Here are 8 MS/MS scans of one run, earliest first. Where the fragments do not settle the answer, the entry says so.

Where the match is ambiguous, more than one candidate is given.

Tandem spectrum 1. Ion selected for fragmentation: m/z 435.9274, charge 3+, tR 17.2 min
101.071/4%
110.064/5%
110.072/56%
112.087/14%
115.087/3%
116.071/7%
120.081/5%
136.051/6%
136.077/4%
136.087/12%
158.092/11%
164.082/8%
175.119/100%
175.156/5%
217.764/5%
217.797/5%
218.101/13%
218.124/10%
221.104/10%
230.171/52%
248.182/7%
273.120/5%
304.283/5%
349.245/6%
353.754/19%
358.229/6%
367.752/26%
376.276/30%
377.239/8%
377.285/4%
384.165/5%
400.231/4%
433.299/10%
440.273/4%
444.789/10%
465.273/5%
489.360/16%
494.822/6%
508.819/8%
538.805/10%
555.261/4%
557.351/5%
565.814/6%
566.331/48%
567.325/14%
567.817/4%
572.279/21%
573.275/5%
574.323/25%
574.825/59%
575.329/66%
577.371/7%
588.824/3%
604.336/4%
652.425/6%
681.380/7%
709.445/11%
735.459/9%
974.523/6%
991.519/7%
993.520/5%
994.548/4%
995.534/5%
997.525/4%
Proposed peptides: {"(tmt)-FK(tmt)PGQDR": 0.98}
Peak annotations:
101.071/4% Imm-Q
110.064/5% none
110.072/56% none
112.087/14% Imm-R-NH3
115.087/3% none
116.071/7% none
120.081/5% Imm-F
136.051/6% none
136.077/4% none
136.087/12% none
158.092/11% y1-NH3
164.082/8% none
175.119/100% y1
175.156/5% none
217.764/5% none
217.797/5% none
218.101/13% none
218.124/10% none
221.104/10% none
230.171/52% tag ion
248.182/7% none
273.120/5% y2-NH3
304.283/5% none
349.245/6% a1
353.754/19% none
358.229/6% none
367.752/26% b2²⁺
376.276/30% none
377.239/8% b1
377.285/4% none
384.165/5% none
400.231/4% none
433.299/10% none
440.273/4% none
444.789/10% b4²⁺
465.273/5% y6²⁺
489.360/16% none
494.822/6% none
508.819/8% b5²⁺
538.805/10% none
555.261/4% none
557.351/5% none
565.814/6% none
566.331/48% b6²⁺
567.325/14% none
567.817/4% none
572.279/21% y5
573.275/5% none
574.323/25% none
574.825/59% none
575.329/66% none
577.371/7% none
588.824/3% none
604.336/4% none
652.425/6% none
681.380/7% none
709.445/11% none
735.459/9% none
974.523/6% none
991.519/7% none
993.520/5% none
994.548/4% none
995.534/5% none
997.525/4% none

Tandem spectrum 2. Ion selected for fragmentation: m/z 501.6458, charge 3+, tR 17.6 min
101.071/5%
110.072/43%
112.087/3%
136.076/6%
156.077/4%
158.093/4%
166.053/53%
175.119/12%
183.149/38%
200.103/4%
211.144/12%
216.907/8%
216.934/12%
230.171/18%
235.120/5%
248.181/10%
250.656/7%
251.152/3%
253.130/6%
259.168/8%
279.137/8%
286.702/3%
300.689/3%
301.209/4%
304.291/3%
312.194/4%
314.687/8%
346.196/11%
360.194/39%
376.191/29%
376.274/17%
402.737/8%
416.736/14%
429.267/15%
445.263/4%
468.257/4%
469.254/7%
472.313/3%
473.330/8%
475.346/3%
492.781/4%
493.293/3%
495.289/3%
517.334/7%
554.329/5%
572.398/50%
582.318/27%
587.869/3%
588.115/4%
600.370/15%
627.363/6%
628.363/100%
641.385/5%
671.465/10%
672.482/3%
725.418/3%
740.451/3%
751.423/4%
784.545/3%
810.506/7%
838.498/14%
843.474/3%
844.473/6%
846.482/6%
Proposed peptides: {"(tmt)-SAGHHLVPVK(tmt)": 0.99}
Peak annotations:
101.071/5% none
110.072/43% Imm-H
112.087/3% none
136.076/6% none
156.077/4% none
158.093/4% none
166.053/53% none
175.119/12% none
183.149/38% none
200.103/4% none
211.144/12% none
216.907/8% none
216.934/12% none
230.171/18% tag ion
235.120/5% none
248.181/10% none
250.656/7% none
251.152/3% none
253.130/6% none
259.168/8% none
279.137/8% none
286.702/3% y3²⁺
300.689/3% none
301.209/4% none
304.291/3% none
312.194/4% none
314.687/8% none
346.196/11% none
360.194/39% b5²⁺
376.191/29% none
376.274/17% y1
402.737/8% none
416.736/14% b6²⁺
429.267/15% none
445.263/4% b3
468.257/4% none
469.254/7% none
472.313/3% none
473.330/8% none
475.346/3% y2
492.781/4% none
493.293/3% none
495.289/3% none
517.334/7% none
554.329/5% a4
572.398/50% y3
582.318/27% b4
587.869/3% none
588.115/4% none
600.370/15% none
627.363/6% none
628.363/100% none
641.385/5% none
671.465/10% y4
672.482/3% none
725.418/3% none
740.451/3% none
751.423/4% none
784.545/3% y5
810.506/7% none
838.498/14% none
843.474/3% none
844.473/6% none
846.482/6% none

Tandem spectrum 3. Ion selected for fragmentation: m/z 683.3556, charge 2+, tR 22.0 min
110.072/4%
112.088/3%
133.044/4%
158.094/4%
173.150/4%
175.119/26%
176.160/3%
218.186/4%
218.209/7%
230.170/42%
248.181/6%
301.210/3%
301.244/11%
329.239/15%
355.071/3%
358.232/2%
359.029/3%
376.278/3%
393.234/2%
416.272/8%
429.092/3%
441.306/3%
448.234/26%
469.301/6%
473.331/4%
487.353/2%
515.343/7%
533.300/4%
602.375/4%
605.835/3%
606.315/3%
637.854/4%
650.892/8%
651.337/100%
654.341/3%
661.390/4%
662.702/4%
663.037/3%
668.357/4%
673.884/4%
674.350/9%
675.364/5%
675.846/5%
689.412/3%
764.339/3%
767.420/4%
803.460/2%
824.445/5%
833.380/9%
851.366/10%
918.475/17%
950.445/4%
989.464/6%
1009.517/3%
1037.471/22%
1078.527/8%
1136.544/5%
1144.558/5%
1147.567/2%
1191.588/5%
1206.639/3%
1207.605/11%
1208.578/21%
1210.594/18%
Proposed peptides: {"(tmt)-VSVSSGGDC(cam)IR": 0.99}
Peak annotations:
110.072/4% none
112.088/3% Imm-R-NH3
133.044/4% Imm-C(cam)
158.094/4% y1-NH3
173.150/4% none
175.119/26% y1
176.160/3% none
218.186/4% none
218.209/7% none
230.170/42% tag ion
248.181/6% none
301.210/3% none
301.244/11% a1
329.239/15% b1
355.071/3% none
358.232/2% none
359.029/3% none
376.278/3% none
393.234/2% none
416.272/8% b2
429.092/3% none
441.306/3% none
448.234/26% y3
469.301/6% none
473.331/4% none
487.353/2% a3
515.343/7% b3
533.300/4% none
602.375/4% b4
605.835/3% none
606.315/3% none
637.854/4% none
650.892/8% none
651.337/100% none
654.341/3% none
661.390/4% none
662.702/4% none
663.037/3% none
668.357/4% none
673.884/4% none
674.350/9% p-H2O²⁺
675.364/5% none
675.846/5% none
689.412/3% b5
764.339/3% y7
767.420/4% none
803.460/2% b7
824.445/5% none
833.380/9% none
851.366/10% y8
918.475/17% b8
950.445/4% y9
989.464/6% none
1009.517/3% none
1037.471/22% y10
1078.527/8% none
1136.544/5% none
1144.558/5% none
1147.567/2% none
1191.588/5% b10
1206.639/3% none
1207.605/11% none
1208.578/21% none
1210.594/18% none

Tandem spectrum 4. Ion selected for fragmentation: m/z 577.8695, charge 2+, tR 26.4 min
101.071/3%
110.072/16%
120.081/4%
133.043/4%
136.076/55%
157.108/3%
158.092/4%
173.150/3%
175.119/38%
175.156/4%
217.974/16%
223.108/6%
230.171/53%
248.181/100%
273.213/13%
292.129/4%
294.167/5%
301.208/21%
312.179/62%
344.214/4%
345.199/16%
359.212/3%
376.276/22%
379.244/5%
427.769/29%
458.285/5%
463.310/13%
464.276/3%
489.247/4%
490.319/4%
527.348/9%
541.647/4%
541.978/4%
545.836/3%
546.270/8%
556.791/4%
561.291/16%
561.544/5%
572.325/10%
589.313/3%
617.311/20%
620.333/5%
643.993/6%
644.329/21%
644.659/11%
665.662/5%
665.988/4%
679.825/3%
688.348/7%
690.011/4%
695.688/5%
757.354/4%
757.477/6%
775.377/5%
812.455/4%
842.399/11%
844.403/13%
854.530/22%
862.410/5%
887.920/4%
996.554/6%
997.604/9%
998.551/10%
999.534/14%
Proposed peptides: {"(tmt)-APPGLNK(tmt)": 0.85, "other": 0.15}
Peak annotations:
101.071/3% none
110.072/16% none
120.081/4% none
133.043/4% none
136.076/55% none
157.108/3% none
158.092/4% none
173.150/3% none
175.119/38% none
175.156/4% none
217.974/16% none
223.108/6% none
230.171/53% tag ion
248.181/100% none
273.213/13% a1
292.129/4% none
294.167/5% none
301.208/21% b1
312.179/62% none
344.214/4% none
345.199/16% none
359.212/3% none
376.276/22% y1
379.244/5% y5²⁺
427.769/29% y6²⁺
458.285/5% none
463.310/13% none
464.276/3% none
489.247/4% none
490.319/4% y2
527.348/9% none
541.647/4% none
541.978/4% none
545.836/3% none
546.270/8% none
556.791/4% none
561.291/16% none
561.544/5% none
572.325/10% none
589.313/3% none
617.311/20% none
620.333/5% none
643.993/6% none
644.329/21% none
644.659/11% none
665.662/5% none
665.988/4% none
679.825/3% none
688.348/7% none
690.011/4% none
695.688/5% none
757.354/4% none
757.477/6% y5
775.377/5% none
812.455/4% none
842.399/11% none
844.403/13% none
854.530/22% y6
862.410/5% none
887.920/4% none
996.554/6% none
997.604/9% none
998.551/10% none
999.534/14% none

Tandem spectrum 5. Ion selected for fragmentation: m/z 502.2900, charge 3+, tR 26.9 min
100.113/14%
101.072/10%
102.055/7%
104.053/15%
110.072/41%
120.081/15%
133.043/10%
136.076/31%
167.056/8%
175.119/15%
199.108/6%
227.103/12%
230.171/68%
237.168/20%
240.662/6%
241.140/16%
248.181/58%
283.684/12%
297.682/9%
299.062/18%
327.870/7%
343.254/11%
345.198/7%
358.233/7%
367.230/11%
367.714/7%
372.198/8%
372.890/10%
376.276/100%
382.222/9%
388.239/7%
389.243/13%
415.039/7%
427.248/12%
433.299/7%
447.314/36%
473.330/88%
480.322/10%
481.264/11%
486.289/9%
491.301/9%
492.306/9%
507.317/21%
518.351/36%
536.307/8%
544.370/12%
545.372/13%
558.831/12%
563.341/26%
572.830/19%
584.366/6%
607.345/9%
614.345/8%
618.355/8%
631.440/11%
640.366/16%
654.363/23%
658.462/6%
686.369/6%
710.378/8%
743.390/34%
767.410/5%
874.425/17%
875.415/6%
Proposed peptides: {"(tmt)-QQQEMLAAK(tmt)": 0.99}
Peak annotations:
100.113/14% none
101.072/10% Imm-Q
102.055/7% Imm-E
104.053/15% Imm-M
110.072/41% none
120.081/15% none
133.043/10% none
136.076/31% none
167.056/8% none
175.119/15% none
199.108/6% none
227.103/12% none
230.171/68% tag ion
237.168/20% none
240.662/6% none
241.140/16% none
248.181/58% none
283.684/12% none
297.682/9% none
299.062/18% none
327.870/7% none
343.254/11% none
345.198/7% none
358.233/7% b1
367.230/11% none
367.714/7% none
372.198/8% none
372.890/10% none
376.276/100% y1
382.222/9% none
388.239/7% none
389.243/13% none
415.039/7% none
427.248/12% none
433.299/7% none
447.314/36% y2
473.330/88% none
480.322/10% none
481.264/11% none
486.289/9% b2
491.301/9% none
492.306/9% none
507.317/21% none
518.351/36% y3
536.307/8% none
544.370/12% none
545.372/13% none
558.831/12% none
563.341/26% none
572.830/19% none
584.366/6% none
607.345/9% none
614.345/8% b3
618.355/8% none
631.440/11% y4
640.366/16% none
654.363/23% none
658.462/6% none
686.369/6% none
710.378/8% none
743.390/34% b4
767.410/5% none
874.425/17% b5
875.415/6% none

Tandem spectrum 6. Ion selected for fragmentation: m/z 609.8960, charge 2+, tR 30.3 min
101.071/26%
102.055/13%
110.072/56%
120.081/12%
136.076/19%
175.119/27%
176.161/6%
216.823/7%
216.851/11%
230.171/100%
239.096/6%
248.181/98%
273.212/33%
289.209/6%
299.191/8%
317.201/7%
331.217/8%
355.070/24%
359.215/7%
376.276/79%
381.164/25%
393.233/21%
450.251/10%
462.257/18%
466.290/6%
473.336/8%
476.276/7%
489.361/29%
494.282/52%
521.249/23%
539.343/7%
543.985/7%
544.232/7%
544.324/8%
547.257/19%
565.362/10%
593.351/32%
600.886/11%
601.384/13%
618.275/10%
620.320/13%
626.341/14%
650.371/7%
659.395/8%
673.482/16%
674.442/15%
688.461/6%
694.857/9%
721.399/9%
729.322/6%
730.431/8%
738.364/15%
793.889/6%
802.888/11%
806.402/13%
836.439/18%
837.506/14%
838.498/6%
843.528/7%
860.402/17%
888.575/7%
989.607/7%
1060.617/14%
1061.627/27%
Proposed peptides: {"(tmt)-TSIQAIK(tmt)": 0.45, "(tmt)-TTIANLK(tmt)": 0.45}
The fragments do not clearly separate these candidates.
Peak annotations under the best match:
101.071/26% Imm-Q
102.055/13% none
110.072/56% none
120.081/12% none
136.076/19% none
175.119/27% none
176.161/6% none
216.823/7% none
216.851/11% none
230.171/100% tag ion
239.096/6% none
248.181/98% none
273.212/33% none
289.209/6% none
299.191/8% none
317.201/7% none
331.217/8% b1
355.070/24% none
359.215/7% none
376.276/79% y1
381.164/25% none
393.233/21% none
450.251/10% none
462.257/18% none
466.290/6% none
473.336/8% none
476.276/7% none
489.361/29% y2
494.282/52% none
521.249/23% none
539.343/7% none
543.985/7% none
544.232/7% none
544.324/8% none
547.257/19% none
565.362/10% none
593.351/32% none
600.886/11% p-H2O²⁺
601.384/13% p-NH3²⁺
618.275/10% none
620.320/13% none
626.341/14% none
650.371/7% none
659.395/8% b4
673.482/16% none
674.442/15% none
688.461/6% y4
694.857/9% none
721.399/9% none
729.322/6% none
730.431/8% b5
738.364/15% none
793.889/6% none
802.888/11% none
806.402/13% none
836.439/18% none
837.506/14% none
838.498/6% none
843.528/7% none
860.402/17% none
888.575/7% y6
989.607/7% none
1060.617/14% none
1061.627/27% none

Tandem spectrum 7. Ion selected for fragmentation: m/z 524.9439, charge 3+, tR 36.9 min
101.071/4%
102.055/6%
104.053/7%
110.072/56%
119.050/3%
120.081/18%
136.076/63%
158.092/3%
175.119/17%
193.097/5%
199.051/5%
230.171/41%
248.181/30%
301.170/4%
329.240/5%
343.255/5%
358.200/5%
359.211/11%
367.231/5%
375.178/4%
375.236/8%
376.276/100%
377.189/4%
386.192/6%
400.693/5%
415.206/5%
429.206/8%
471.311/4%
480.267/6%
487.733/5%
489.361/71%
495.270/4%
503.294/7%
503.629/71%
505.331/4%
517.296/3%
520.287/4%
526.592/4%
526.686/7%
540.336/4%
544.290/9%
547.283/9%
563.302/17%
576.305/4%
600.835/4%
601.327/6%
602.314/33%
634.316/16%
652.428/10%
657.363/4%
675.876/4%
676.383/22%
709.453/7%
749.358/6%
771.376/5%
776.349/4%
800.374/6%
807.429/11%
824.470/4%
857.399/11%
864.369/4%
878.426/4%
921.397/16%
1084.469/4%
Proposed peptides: {"(tmt)-EWGM(ox)DGYIK(tmt)": 0.99}
Peak annotations:
101.071/4% none
102.055/6% Imm-E
104.053/7% Imm-M
110.072/56% none
119.050/3% none
120.081/18% none
136.076/63% Imm-Y
158.092/3% none
175.119/17% none
193.097/5% none
199.051/5% none
230.171/41% tag ion
248.181/30% none
301.170/4% none
329.240/5% none
343.255/5% none
358.200/5% none
359.211/11% b1
367.231/5% none
375.178/4% none
375.236/8% none
376.276/100% y1
377.189/4% none
386.192/6% none
400.693/5% none
415.206/5% none
429.206/8% none
471.311/4% none
480.267/6% none
487.733/5% none
489.361/71% y2
495.270/4% none
503.294/7% none
503.629/71% none
505.331/4% none
517.296/3% a2
520.287/4% none
526.592/4% none
526.686/7% none
540.336/4% none
544.290/9% none
547.283/9% none
563.302/17% none
576.305/4% none
600.835/4% none
601.327/6% none
602.314/33% b3
634.316/16% none
652.428/10% y3
657.363/4% none
675.876/4% none
676.383/22% none
709.453/7% y4
749.358/6% b4
771.376/5% none
776.349/4% none
800.374/6% b5-CH4SO
807.429/11% none
824.470/4% y5
857.399/11% b6-CH4SO
864.369/4% b5
878.426/4% none
921.397/16% b6
1084.469/4% b7

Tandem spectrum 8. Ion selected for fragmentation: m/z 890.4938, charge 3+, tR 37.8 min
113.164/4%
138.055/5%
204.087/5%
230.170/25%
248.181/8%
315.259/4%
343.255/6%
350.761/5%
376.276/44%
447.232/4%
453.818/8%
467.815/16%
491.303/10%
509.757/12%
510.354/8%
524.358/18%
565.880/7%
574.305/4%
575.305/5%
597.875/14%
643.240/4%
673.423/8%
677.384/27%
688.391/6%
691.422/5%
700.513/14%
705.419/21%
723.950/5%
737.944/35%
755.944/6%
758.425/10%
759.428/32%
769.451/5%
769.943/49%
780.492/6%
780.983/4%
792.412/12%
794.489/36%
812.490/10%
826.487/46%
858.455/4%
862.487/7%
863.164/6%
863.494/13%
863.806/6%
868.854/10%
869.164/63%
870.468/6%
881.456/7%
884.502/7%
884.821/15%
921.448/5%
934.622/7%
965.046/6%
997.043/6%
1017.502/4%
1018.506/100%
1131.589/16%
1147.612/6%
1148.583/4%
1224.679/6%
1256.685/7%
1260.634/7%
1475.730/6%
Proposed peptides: {"(tmt)-IK(tmt)PHLM(ox)SQELPEDWDK(tmt)": 0.99}
Peak annotations:
113.164/4% none
138.055/5% none
204.087/5% none
230.170/25% tag ion
248.181/8% none
315.259/4% a1
343.255/6% b1
350.761/5% b2²⁺
376.276/44% y1
447.232/4% none
453.818/8% none
467.815/16% b4²⁺
491.303/10% y2
509.757/12% y6²⁺
510.354/8% none
524.358/18% b5²⁺
565.880/7% none
574.305/4% none
575.305/5% none
597.875/14% b6²⁺
643.240/4% int PEDWD
673.423/8% none
677.384/27% y3
688.391/6% none
691.422/5% none
700.513/14% b2
705.419/21% b8²⁺
723.950/5% none
737.944/35% none
755.944/6% none
758.425/10% none
759.428/32% none
769.451/5% none
769.943/49% b9²⁺
780.492/6% none
780.983/4% none
792.412/12% y4
794.489/36% none
812.490/10% none
826.487/46% b10²⁺
858.455/4% none
862.487/7% none
863.164/6% none
863.494/13% none
863.806/6% none
868.854/10% none
869.164/63% p-CH4SO³⁺
870.468/6% none
881.456/7% none
884.502/7% none
884.821/15% p-NH3³⁺
921.448/5% y5
934.622/7% b4
965.046/6% none
997.043/6% b13²⁺
1017.502/4% none
1018.506/100% y6
1131.589/16% y7
1147.612/6% none
1148.583/4% none
1224.679/6% none
1256.685/7% none
1260.634/7% y8
1475.730/6% y10

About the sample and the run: The sample comes from Rattus norvegicus. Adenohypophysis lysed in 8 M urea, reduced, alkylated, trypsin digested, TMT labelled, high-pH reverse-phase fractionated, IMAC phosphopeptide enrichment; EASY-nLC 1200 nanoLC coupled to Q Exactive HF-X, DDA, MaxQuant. The proteins underwent trypsin digestion. Peptide fragmentation: HCD.